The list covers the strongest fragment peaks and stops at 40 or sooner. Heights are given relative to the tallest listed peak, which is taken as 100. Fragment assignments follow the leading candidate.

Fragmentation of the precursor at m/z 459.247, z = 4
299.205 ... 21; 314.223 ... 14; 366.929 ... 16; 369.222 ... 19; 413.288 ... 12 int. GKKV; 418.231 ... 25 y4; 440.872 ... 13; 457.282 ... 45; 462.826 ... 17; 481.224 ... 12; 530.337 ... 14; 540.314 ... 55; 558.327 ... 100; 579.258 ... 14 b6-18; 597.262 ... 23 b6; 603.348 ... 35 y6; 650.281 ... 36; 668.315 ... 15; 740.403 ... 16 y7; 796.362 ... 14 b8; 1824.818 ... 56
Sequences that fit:
  DLSHGSAQVKAHGKKVGD (0.90)
Monoisotopic mass: 1832.9493 Da
Explained intensity: 24%
Backbone bonds with an ion: 5 of 17
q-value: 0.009
Neutral mass: 1832.959 Da
Order not fixed by the main ion series: D1-S6, A7-Q8, V9-A11, G13-K14, K15-D18

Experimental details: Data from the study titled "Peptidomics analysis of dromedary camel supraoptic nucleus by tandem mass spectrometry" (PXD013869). This one is from Camelus dromedarius. Sample conditions: run type: fraction series; material: supraoptic nucleus; setting: winter; extract: aqueous 2,5-dihydroxybenzoic acid extract, C18 HPLC fraction. The spectra come from peptides that were not subjected to protease digestion. The data come from impact HD.